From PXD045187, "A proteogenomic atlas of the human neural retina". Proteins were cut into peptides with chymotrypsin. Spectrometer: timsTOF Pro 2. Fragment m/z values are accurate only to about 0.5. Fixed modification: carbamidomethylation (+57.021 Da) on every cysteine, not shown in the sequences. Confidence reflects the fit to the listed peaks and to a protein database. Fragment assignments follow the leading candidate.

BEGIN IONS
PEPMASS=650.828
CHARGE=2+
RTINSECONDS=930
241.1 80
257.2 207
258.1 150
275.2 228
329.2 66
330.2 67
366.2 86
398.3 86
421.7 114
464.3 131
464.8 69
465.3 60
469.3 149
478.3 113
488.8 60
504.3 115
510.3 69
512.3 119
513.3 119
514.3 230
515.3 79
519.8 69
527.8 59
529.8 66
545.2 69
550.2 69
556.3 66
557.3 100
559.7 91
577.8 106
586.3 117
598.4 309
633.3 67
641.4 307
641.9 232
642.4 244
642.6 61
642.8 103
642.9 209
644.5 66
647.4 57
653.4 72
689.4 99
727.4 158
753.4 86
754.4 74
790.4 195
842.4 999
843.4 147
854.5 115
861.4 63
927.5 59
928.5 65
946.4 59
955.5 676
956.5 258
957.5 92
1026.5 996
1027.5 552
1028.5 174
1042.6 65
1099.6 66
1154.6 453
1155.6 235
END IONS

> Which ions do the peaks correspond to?
mz,ion
275.2,y(2) +QQ
398.3,b(3) +RQL
469.3,b(4) +A
598.4,b(5) +E
727.4,b(6) +E
842.4,b(7) +D
421.7,b(7)^2
955.5,b(8) +L
478.3,b(8)^2
1026.5,b(9) +A
1154.6,b(10) +Q
577.8,b(10)^2
329.2,y(3)-17
556.3,y(5)-18
557.3,y(5)-17
927.5,a(8)
257.2,a(2) or y(2)-18
641.4,precursor-18^2
843.4,b(7) isotope
956.5,b(8) isotope
1027.5,b(9) isotope
1155.6,b(10) isotope

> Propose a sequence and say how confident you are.
RQLAEEDLAQQ (prob. 99%)